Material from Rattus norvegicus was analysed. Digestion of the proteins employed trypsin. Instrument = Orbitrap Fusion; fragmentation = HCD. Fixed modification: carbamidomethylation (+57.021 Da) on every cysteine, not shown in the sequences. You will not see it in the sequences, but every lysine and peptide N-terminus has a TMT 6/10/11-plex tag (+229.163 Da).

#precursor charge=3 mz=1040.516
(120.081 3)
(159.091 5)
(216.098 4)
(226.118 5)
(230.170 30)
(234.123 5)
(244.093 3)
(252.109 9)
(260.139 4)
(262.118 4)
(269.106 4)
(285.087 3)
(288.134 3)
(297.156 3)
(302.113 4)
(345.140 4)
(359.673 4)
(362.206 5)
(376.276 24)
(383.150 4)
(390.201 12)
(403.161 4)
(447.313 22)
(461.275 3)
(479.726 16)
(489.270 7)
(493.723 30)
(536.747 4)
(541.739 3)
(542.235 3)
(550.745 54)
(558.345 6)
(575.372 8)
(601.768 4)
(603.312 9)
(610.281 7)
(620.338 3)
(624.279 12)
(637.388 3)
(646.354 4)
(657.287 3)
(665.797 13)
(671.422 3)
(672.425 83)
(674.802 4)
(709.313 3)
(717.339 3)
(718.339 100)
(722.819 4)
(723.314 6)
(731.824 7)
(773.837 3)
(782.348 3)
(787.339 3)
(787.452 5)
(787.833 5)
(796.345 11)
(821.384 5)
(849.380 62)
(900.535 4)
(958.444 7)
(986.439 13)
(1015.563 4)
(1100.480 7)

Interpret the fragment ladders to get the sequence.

The neutral mass calculated from the precursor m/z 1040.516 and charge 3+ is 3118.526 Da.

The y series is read from the C-terminus and starts from water plus a proton (19.018):
y1 376.276: +357.258 = K(+229.16)
y2 447.313: +71.037 = A
y3 575.372: +128.059 = Q
y4 672.425: +97.053 = P
y5 787.452: +115.027 = D
y6 900.535: +113.083 = L/I
y7 1015.563: +115.028 = D
From the final y ion to the full peptide (MH+): 2103.97 = an unread stretch

b series (read from the N-terminus; start 1.007, a proton):
b1 390.201: +389.194 = C(+57.02) with the terminal +229.16
b2 489.270: +99.069 = V
b3 603.312: +114.042 = N
b4 718.339: +115.027 = D
b5 849.380: +131.041 = M
b6 986.439: +137.059 = H
b7 1100.480: +114.041 = N

Given the precursor mass, the b ion at 1100.480 and the y ion at 1015.563 break bonds that are 1004.50 apart: an unread stretch

The steps fix CVNDMHN{1004.50}DLDPQAK, where a mass stands for residues that they leave open. Read L as L or I.

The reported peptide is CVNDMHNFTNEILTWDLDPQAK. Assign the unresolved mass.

1004.50 Da is FTNEILTW, whose residues add up to 1004.497.
Its calculated mass is 3118.526 Da, and the precursor gives 3118.526.

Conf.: 99%
Annotation:
- imm(F), 120.081
- imm(W), 159.091
- int TN, 216.098
- int PQ, 226.118
- whole tag, 230.170
- int NF-CO, 234.123
- int NE, 244.093
- int HN, 252.109
- int TW-CO, 260.139
- int NF, 262.118
- int MH, 269.106
- int TW, 288.134
- int PQA, 297.156
- int WD, 302.113
- int TNE, 345.140
- a1, 362.206
- y1, 376.276
- int MHN, 383.150
- b1, 390.201
- int TWD, 403.161
- y2, 447.313
- a2, 461.275
- b2, 489.270
- b6(2+), 493.723
- b7-H2O(2+), 541.739
- b7-NH3(2+), 542.235
- b7(2+), 550.745
- y3-NH3, 558.345
- y3, 575.372
- b3, 603.312
- b8(2+), 624.279
- b9-H2O(2+), 665.797
- y4, 672.425
- b9(2+), 674.802
- b4, 718.339
- b10-H2O(2+), 722.819
- b10-NH3(2+), 723.314
- b10(2+), 731.824
- b11-H2O(2+), 787.339
- y5, 787.452
- b11-NH3(2+), 787.833
- b11(2+), 796.345
- a5, 821.384
- b5, 849.380
- y6, 900.535
- a6, 958.444
- b6, 986.439
- y7, 1015.563
- b7, 1100.480